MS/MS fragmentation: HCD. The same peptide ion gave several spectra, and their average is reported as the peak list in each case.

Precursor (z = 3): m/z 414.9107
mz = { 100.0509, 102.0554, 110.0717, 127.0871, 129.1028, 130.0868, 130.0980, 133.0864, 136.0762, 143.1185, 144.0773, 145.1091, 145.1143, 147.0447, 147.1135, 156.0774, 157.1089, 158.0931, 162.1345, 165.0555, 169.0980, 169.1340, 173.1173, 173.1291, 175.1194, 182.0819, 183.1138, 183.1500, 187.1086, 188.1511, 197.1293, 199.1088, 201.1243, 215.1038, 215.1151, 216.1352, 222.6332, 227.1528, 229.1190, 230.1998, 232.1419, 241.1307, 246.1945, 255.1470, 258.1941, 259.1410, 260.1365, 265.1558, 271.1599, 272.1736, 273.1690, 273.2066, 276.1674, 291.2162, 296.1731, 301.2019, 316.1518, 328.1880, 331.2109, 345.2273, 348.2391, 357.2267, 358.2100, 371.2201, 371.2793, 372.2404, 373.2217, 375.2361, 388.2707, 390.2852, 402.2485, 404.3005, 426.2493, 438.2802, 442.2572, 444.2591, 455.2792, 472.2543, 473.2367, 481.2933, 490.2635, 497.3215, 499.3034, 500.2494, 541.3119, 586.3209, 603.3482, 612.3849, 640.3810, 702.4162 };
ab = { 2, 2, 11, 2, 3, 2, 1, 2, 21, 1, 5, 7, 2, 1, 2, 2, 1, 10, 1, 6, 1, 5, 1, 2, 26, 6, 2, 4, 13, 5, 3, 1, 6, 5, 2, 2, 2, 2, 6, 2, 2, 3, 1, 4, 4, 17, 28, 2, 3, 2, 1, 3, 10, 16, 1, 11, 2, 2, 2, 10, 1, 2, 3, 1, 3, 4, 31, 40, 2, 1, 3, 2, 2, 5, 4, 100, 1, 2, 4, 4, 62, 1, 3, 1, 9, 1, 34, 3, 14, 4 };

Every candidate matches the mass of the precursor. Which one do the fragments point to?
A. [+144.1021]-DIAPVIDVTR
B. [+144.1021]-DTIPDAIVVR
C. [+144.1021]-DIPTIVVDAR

(A)
Matched fragment ions of the b and y series: 11 for A, 2 for B and 3 for C.

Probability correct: 99%
Interpreted peaks: 444.2591 b3, 490.2635 y4, 375.2361 y3, 603.3482 y5, 373.2217 b2, 260.1365 b1, 175.1194 y1, 259.1410 y2-NH3, 640.3810 b5, 187.1086 internal DV-CO, 276.1674 y2, 345.2273 a2, 158.0931 y1-NH3, 541.3119 b4, 145.1091 tag ion, 201.1243 internal VT, 229.1190 internal ID, 169.1340 internal PV-CO, 215.1038 internal DV, 473.2367 y4-NH3, 702.4162 y6, 612.3849 a5, 197.1293 internal PV, 358.2100 y3-NH3, 426.2493 b3-H2O, 316.1518 internal DVT, 183.1138 internal VT-H2O, 328.1880 internal VID, 173.1291 internal VT-CO, 357.2267 y3-H2O, 232.1419 a1, 472.2543 y4-H2O, 169.0980 internal AP, 157.1089 y1-H2O, 586.3209 y5-NH3